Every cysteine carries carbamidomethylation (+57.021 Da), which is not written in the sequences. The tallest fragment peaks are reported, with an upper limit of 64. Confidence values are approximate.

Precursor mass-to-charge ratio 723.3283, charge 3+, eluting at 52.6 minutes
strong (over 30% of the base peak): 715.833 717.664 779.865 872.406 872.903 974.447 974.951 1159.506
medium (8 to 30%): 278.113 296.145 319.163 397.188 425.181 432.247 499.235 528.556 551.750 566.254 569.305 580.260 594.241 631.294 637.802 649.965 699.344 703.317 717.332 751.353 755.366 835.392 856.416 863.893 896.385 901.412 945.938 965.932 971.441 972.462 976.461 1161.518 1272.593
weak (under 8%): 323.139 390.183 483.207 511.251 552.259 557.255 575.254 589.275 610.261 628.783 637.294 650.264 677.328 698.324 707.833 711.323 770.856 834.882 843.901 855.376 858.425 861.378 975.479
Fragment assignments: y3+ 319.163, y4+ 432.247, y5+ 569.305, y7+ 755.366, y8+ 856.416, y9+ 971.441, y10++ 551.750, y11+ 1159.506, y11++ 580.260, y12+ 1272.593, y14++ 715.833, y15++ 751.353, y16++ 779.865, y17++ 843.901, y18++ 872.406, y19++ 945.938, y20++ 974.447, y20+++ 649.965, b3+ 278.113, b4+ 425.181, b6+ 610.261, b10+ 896.385, y16-H2O++ 770.856, y17-H2O++ 834.882, y17-NH3++ 835.392, y18-NH3++ 863.893, y20-NH3++ 965.932, b7-NH3+ 650.264, a4+ 397.188, precursor-H2O+++ 717.332, precursor-NH3+++ 717.664, y18++ isotope 872.903, y20++ isotope 974.951
What it could be:
#1 GYGFGQGAGTLGMDTGEHLGN[Deamidated]K	95%
Chemical formula: C92H138N26O33S | Calculated monoisotopic mass: 2166.9640 Da | Error: -0.4 ppm | Precursor neutral mass: 2166.963 Da | Order taken from the database: G1-Y2, G9-T10, G16-E17, G20-K22

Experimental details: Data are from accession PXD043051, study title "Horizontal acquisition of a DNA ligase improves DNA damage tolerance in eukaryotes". Sample from Adineta vaga. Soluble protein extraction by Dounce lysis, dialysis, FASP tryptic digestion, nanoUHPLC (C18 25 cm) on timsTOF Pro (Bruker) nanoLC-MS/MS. Recorded for this sample: material: whole animal soluble protein extract. Digest: trypsin. Spectra from timsTOF Pro.